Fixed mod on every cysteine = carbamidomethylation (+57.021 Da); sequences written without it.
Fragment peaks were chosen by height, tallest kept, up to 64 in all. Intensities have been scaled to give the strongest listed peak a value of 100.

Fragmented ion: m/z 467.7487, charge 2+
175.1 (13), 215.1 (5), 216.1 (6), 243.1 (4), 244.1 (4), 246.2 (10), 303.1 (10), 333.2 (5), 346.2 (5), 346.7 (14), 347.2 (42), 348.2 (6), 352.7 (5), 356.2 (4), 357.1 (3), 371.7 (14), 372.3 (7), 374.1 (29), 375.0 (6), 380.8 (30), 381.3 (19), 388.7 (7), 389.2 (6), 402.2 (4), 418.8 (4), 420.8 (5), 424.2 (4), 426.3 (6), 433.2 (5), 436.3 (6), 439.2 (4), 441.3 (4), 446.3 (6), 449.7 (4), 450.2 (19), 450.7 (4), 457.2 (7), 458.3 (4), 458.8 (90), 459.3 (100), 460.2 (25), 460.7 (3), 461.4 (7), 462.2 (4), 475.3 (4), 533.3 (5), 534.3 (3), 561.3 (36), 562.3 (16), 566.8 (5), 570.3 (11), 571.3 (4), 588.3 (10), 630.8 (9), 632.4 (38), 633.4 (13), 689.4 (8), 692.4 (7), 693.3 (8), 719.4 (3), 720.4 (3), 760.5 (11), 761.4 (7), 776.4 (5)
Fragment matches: b2 or y1 175.1, y2 246.2, b3 303.1, a4 346.2, y3 347.2, b4-H2O 356.2, y7-H2O^2 371.7, b4 374.1, b4 iso1 375.0, y7^2 380.8, b5-H2O 457.2, precursor-H2O^2 458.8, b5 475.3, y5 561.3, y5 iso1 562.3, b6-H2O 570.3, b6 588.3, y6 632.4, y6 iso1 633.4, b7 689.4, y7 or b8 760.5
Sequence: SSQATITAR - confident, 99%
Mods: none; Precursor mass error: -5.5 ppm; Matched intensity: 52%; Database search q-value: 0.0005; Protein match: Uncharacterized protein (AB1Y20_004969, A0AB34J568); Position in protein: 655-663; Organism: Prymnesium parvum

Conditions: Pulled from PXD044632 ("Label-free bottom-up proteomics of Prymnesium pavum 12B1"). Species: Prymnesium parvum. Recorded for this sample: strain: 12B1; material: lyophilized cell pellet; extract: tryptic peptides (urea/SDS lysate). Proteins were cut into peptides with trypsin. MS instrument: Orbitrap Fusion | fragmentation: CID. Fragment tolerance: 0.5 m/z.